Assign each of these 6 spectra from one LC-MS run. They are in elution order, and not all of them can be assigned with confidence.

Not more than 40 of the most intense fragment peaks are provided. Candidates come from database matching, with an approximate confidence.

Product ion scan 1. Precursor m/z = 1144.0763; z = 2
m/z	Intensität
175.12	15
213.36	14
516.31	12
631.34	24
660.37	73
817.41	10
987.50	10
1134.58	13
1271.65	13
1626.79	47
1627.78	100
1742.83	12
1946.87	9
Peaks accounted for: y1 175.12, y4 516.31, y5 631.34, b6 660.37, y7 817.41, y10 1134.58, y14 1626.79, y14 isotope 1627.78
Call: KVLGFDPEEHFAVADDVIER isolated at M+1
Confidence in the match: high, 90%
Theoretical neutral mass: 2285.1328 Da

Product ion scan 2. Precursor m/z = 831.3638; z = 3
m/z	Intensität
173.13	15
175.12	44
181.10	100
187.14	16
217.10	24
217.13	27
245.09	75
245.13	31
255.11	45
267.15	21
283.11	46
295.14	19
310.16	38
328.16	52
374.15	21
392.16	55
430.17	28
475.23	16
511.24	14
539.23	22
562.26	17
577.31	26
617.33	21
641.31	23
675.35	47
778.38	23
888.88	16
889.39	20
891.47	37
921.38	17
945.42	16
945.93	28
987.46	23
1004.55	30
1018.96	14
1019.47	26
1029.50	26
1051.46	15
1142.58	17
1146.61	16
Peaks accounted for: y1 175.12, b2-CH4SO 181.10, a2 217.10, b2 245.09, b3-CH4SO 328.16, b3-H2O 374.15, b3 392.16, b4-CH4SO 475.23, a4 511.24, b4 539.23
Call: M[Oxidation]PFFLYSLEEMRC[Carbamidomethyl]DM[Dioxidation]TAFR
Confidence in the match: very low, 15%
Close rivals: M[Oxidation]PFFLYSLEEM[Dioxidation]RC[Carbamidomethyl]DMTAFR (very low, 5%); none of these (moderate, 80%)

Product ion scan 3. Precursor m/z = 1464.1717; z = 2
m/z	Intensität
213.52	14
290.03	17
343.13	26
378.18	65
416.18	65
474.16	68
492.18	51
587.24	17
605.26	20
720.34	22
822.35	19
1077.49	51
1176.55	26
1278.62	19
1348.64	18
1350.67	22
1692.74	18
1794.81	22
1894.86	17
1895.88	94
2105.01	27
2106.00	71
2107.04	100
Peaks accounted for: b4-H2O 343.13, y3 378.18, b5-H2O 474.16, b5 492.18, b6 605.26, y6 720.34, y9 1077.49, y10 1176.55, y12 1348.64, y16 1794.81, y19 2106.00
Call: SESGMITDPITTTQ[Deamidated]DATVEEVDNLC[Carbamidomethyl]AK isolated at M+1
Confidence in the match: moderate, 65%
Close rivals: SESGMITDPITTTQDATVEEVDNLC[Carbamidomethyl]AK isolated at M+2 (very low, 20%)

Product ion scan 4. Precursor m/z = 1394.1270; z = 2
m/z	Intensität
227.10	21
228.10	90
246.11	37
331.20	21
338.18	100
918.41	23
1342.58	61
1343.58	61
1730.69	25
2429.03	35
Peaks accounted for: PE internal 227.10, b3-H2O 228.10, b3 246.11, y2 338.18, y10 1342.58, y10 isotope 1343.58
Call: SSAIPEGEATLEEEPQAEWFMDYR isolated at M+2
Confidence in the match: low, 60%
Close rivals: none of these (low, 40%)

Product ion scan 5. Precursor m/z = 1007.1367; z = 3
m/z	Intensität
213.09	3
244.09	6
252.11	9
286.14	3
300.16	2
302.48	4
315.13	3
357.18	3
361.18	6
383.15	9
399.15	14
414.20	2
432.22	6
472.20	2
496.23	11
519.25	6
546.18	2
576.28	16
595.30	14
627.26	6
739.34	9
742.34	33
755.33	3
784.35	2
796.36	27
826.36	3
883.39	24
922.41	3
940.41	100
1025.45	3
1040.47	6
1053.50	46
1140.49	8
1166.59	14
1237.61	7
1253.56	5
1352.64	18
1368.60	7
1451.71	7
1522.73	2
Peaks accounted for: PD internal 213.09, DQ internal 244.09, b2 252.11, AVD internal 286.14, ADL internal 300.16, DQA internal 315.13, LDQ internal 357.18, y3 361.18, b3 383.15, PDAD internal 399.15, DQAV internal 414.20, y4 432.22, DLDQ internal 472.20, b4 496.23, y5 519.25, y6 576.28, b5 595.30, PDADLD internal 627.26, y7 739.34, b6 742.34, b14++ 784.35, y8 796.36, y9 883.39, y10-H2O 922.41, y10 940.41, b9 1025.45, y11 1053.50, b10 1140.49, y12 1166.59, y13 1237.61, b11 1253.56, y14 1352.64, b12 1368.60, y15 1451.71
Call: NHMIVM[Oxidation]PDADLDQAVDALIGSGYGSAGER isolated at M+1
Confidence in the match: very high, 99%
Theoretical neutral mass: 3017.3859 Da

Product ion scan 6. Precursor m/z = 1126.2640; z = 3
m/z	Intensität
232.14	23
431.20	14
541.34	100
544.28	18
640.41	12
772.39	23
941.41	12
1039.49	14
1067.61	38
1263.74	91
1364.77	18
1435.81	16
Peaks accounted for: y2 232.14, b4 431.20, y5 541.34, b5 544.28, y6 640.41, b7 772.39, y11 1067.61, y13 1263.74, y14 1364.77, y15 1435.81
Call: AMEVLIDLP[Oxidation]GASTENPADVATPVGDAALVPLVGR isolated at M+2
Confidence in the match: high, 85%
Close rivals: AMEVLIDLPGASTENP[Oxidation]ADVATPVGDAALVPLVGR isolated at M+2 (very low, 5%)
Theoretical neutral mass: 3373.7439 Da

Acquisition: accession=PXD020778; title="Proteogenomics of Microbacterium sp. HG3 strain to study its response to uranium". The sample derives from Microbacterium sp. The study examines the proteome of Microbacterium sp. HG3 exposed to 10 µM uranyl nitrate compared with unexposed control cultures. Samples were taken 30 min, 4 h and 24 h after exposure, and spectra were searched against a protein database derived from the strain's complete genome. Conditions of this sample: strain: HG3. The peptides result from digestion with trypsin. Recorded on Q Exactive HF.